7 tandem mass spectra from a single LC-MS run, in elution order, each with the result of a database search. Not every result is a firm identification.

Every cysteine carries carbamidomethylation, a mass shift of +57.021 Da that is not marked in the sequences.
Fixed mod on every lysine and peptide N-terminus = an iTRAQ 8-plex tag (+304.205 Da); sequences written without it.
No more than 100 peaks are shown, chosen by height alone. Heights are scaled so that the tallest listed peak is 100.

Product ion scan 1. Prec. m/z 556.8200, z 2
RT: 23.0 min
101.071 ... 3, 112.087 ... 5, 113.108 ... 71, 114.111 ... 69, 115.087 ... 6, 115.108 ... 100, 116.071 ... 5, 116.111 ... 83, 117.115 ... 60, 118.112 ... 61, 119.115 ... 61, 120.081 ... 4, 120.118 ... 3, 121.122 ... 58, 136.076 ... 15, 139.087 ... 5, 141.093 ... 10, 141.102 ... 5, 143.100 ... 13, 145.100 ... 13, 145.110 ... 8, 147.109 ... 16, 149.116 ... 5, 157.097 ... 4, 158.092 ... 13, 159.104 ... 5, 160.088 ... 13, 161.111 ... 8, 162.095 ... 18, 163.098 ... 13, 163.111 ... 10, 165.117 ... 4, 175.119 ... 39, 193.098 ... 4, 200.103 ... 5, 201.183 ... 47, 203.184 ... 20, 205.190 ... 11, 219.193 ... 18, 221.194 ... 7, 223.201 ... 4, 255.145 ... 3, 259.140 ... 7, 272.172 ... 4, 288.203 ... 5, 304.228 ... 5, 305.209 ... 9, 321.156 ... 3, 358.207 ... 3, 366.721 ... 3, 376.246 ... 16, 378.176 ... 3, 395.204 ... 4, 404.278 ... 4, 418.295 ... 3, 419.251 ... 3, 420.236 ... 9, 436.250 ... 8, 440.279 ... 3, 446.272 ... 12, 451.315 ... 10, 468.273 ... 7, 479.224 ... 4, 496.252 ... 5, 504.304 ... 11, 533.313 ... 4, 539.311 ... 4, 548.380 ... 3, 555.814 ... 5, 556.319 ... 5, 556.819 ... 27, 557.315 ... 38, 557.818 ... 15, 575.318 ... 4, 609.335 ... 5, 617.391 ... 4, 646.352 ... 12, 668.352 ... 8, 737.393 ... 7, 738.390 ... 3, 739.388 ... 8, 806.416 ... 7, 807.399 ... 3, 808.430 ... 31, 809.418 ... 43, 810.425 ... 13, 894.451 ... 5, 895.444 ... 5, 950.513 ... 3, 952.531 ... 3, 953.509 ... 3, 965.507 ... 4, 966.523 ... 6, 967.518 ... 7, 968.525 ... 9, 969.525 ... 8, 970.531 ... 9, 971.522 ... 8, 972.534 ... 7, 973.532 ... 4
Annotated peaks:
  175.119 y1
  395.204 y3
  496.252 y4
  609.335 y5
  737.393 y6
  376.246 b1
  504.304 b2
  617.391 b3
  158.092 y1-NH3
  321.156 y2-NH3
  378.176 y3-NH3
  479.224 y4-NH3
  556.819 p(2+)
  101.071 Imm-Q
  112.087 Imm-R-NH3
  136.076 Imm-Y
  113.108 reporter ion
  114.111 reporter ion
  115.108 reporter ion
  116.111 reporter ion
  117.115 reporter ion
  118.112 reporter ion
  119.115 reporter ion
  120.118 reporter ion
  121.122 reporter ion
  738.390 y6 M+1
First choice: AQITGYR - probable
Chemical formula: C42[13C]7H81N14[15N]O14 | Matched intensity: 53% | From protein: Fibronectin (FN1, P02751) | Residues: 1022-1028 | Organism: Homo sapiens | Stretches of unproven order: G5-Y6
Looks chimeric with: YAEAVTR/2 at m/z 557.31, with y4 446.272, b2 539.311, y5 575.318, y6 646.352, b3 668.352, b4 739.388

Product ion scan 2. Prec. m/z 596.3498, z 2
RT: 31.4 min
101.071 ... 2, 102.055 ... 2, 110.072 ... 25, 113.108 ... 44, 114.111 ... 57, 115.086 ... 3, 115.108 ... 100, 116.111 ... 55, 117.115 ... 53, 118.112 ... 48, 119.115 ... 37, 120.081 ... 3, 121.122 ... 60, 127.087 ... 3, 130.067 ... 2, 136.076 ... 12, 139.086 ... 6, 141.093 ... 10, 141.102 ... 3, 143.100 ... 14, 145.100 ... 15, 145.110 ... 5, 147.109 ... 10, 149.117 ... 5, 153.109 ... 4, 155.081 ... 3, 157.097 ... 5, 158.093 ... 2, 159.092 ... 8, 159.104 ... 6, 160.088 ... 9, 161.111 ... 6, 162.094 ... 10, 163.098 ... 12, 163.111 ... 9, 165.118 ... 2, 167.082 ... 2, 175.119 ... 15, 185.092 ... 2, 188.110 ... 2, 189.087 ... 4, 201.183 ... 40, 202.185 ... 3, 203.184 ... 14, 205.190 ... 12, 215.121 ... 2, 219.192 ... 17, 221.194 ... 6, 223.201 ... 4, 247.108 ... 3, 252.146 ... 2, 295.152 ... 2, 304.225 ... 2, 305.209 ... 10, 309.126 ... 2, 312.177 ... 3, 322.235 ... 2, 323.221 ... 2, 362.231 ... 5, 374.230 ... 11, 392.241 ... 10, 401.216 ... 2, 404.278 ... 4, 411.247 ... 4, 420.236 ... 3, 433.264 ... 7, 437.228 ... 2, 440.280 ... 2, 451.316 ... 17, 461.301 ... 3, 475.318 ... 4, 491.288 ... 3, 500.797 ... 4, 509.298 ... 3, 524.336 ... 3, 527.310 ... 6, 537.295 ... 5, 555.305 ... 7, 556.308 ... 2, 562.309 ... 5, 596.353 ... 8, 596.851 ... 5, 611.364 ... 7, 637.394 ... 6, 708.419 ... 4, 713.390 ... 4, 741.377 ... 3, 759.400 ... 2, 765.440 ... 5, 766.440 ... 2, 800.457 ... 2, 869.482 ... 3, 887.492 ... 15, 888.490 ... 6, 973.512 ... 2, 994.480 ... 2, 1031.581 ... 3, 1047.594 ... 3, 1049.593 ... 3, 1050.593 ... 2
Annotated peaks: nothing assigned
First choice: no peptide assigned

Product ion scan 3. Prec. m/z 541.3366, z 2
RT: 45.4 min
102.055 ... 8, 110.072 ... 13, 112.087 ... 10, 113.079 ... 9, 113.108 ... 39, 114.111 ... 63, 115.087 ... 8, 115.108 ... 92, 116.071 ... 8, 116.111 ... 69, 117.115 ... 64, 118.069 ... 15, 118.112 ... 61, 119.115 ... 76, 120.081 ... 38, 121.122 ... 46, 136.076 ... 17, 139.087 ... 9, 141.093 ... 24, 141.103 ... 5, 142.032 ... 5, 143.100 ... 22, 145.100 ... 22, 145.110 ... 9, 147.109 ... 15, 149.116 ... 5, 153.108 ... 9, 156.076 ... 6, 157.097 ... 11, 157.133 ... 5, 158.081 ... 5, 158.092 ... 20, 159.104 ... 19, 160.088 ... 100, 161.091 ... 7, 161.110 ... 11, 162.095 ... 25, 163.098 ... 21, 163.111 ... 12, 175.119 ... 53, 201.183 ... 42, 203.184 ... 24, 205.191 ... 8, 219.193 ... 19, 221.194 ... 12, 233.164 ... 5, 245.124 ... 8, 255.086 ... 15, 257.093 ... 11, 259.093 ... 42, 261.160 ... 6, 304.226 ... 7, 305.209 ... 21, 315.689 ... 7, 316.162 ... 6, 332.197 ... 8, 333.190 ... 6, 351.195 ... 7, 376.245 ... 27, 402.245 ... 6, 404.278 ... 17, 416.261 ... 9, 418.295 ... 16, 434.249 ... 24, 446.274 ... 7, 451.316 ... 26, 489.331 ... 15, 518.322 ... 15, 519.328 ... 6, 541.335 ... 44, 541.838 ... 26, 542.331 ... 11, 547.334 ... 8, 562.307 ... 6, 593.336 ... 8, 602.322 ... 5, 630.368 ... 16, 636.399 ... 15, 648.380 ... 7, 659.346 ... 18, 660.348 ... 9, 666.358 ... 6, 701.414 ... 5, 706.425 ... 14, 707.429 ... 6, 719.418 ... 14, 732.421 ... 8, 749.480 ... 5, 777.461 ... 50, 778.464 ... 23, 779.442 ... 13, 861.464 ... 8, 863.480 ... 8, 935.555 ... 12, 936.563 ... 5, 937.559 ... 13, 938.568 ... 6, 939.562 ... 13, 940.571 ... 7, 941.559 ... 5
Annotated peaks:
  175.119 y1
  333.190 y3
  446.274 y4
  593.336 y5
  706.425 y6
  376.245 b1
  489.331 b2
  636.399 b3
  749.480 b4
  158.092 y1-NH3
  245.124 y2-NH3
  316.162 y3-NH3
  541.335 p(2+)
  112.087 Imm-R-NH3
  305.209 cleaved tag
  113.108 reporter ion
  114.111 reporter ion
  115.108 reporter ion
  116.111 reporter ion
  117.115 reporter ion
  118.112 reporter ion
  119.115 reporter ion
  121.122 reporter ion
  541.838 p(2+) M+1
  707.429 y6 M+1
First choice: ALFLASR - possible

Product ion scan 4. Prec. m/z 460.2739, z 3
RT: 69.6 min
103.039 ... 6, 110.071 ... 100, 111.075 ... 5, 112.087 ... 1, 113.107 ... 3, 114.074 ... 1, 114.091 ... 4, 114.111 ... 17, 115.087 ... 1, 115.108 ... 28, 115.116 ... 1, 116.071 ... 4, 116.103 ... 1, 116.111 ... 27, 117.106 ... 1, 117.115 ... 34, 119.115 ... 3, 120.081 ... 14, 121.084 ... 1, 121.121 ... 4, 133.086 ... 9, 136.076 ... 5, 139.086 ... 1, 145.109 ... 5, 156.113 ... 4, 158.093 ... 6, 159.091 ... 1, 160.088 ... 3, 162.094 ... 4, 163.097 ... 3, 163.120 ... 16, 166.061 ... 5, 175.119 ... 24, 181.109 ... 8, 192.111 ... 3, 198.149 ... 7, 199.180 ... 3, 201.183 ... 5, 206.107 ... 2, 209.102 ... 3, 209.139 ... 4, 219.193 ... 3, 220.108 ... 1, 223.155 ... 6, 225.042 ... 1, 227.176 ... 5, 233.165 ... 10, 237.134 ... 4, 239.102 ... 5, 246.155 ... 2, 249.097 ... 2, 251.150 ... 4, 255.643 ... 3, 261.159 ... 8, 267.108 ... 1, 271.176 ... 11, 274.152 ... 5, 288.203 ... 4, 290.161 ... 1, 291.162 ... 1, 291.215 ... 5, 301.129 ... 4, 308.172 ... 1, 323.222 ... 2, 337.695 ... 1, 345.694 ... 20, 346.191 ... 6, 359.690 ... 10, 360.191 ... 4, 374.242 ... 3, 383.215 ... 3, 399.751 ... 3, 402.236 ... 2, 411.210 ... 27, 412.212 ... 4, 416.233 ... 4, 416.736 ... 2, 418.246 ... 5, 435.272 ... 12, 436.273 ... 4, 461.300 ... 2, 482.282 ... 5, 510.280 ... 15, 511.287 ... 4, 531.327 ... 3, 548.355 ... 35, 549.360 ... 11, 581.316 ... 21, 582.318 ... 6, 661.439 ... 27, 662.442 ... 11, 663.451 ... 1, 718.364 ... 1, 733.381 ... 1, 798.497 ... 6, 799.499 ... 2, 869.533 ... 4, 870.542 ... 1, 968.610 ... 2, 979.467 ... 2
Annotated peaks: nothing assigned
First choice: unknown

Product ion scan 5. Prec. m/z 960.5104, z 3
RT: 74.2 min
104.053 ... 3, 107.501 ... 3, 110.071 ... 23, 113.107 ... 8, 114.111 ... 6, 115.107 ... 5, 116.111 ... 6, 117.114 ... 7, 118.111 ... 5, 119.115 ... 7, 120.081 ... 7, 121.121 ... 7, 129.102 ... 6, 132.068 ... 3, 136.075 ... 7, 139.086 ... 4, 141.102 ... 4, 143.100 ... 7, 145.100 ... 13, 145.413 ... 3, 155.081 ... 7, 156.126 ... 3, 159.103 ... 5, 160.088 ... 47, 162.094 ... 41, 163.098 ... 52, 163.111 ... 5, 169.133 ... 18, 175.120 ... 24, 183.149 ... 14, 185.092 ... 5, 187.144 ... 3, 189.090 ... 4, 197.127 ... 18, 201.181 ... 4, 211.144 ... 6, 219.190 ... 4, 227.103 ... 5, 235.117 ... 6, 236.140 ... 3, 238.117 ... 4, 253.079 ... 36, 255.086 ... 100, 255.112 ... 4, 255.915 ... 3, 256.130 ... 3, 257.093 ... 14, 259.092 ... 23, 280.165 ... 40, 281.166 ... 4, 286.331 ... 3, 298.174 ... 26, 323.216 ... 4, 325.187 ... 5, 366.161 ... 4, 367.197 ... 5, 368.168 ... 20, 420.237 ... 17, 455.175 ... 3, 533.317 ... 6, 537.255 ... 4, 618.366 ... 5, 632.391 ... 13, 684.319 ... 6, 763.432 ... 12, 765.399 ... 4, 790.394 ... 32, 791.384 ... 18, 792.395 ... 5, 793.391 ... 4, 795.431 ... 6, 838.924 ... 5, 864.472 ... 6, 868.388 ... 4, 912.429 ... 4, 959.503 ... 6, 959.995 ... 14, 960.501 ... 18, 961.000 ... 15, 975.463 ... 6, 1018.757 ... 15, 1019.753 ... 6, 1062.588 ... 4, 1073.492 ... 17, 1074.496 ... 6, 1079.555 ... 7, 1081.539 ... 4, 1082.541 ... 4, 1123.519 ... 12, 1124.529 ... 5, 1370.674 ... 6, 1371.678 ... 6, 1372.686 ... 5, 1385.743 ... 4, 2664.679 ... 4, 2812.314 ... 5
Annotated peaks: nothing assigned
First choice: no confident match

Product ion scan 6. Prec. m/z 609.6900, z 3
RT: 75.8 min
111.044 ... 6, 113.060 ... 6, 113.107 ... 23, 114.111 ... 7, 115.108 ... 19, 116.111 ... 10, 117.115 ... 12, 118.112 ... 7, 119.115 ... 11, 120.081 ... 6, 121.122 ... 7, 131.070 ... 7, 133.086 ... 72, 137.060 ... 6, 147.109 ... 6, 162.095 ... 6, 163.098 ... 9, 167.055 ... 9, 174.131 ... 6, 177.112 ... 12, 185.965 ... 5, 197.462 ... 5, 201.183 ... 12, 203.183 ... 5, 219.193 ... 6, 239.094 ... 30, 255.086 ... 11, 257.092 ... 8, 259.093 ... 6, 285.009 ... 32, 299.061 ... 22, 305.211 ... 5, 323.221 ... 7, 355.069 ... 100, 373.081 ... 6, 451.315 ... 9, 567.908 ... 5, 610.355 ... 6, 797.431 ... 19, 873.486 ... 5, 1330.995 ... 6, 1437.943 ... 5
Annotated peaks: nothing assigned
First choice: unassigned

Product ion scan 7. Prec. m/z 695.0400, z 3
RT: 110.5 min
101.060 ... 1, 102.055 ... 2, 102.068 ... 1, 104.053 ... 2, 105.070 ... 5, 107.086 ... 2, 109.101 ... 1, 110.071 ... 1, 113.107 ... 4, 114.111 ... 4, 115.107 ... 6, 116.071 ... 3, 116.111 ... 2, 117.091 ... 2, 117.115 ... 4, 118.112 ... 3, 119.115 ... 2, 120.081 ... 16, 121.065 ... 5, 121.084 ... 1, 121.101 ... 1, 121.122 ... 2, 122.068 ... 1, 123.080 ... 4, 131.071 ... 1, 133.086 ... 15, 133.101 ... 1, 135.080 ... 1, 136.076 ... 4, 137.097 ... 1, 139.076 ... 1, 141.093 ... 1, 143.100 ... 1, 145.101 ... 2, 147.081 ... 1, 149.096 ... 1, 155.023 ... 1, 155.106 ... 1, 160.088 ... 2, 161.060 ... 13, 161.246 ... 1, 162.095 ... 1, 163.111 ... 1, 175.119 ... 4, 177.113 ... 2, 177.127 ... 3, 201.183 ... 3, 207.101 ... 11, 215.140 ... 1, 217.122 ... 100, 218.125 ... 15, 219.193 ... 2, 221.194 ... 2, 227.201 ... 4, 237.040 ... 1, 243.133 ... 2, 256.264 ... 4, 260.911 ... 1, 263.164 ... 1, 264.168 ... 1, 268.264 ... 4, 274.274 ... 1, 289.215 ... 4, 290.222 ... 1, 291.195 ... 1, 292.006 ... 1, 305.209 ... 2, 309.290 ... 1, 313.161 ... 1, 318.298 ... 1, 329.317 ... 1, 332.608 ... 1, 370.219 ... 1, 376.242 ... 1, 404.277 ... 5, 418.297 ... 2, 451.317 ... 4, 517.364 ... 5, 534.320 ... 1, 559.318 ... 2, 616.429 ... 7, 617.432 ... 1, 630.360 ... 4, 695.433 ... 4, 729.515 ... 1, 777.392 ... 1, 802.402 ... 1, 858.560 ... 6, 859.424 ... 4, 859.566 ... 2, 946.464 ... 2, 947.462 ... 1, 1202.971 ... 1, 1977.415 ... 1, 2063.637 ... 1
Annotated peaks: nothing assigned
First choice: unidentified

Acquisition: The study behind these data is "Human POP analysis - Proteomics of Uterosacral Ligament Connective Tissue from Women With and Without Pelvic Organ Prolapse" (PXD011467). Organism: Homo sapiens. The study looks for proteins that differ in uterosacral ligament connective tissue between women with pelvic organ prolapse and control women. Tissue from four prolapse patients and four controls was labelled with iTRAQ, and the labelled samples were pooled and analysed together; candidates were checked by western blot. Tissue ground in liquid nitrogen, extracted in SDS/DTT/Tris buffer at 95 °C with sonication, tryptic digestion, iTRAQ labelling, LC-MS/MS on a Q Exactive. The sample: material: uterosacral ligament connective tissue. Digested with trypsin. The peptides were measured on Q Exactive.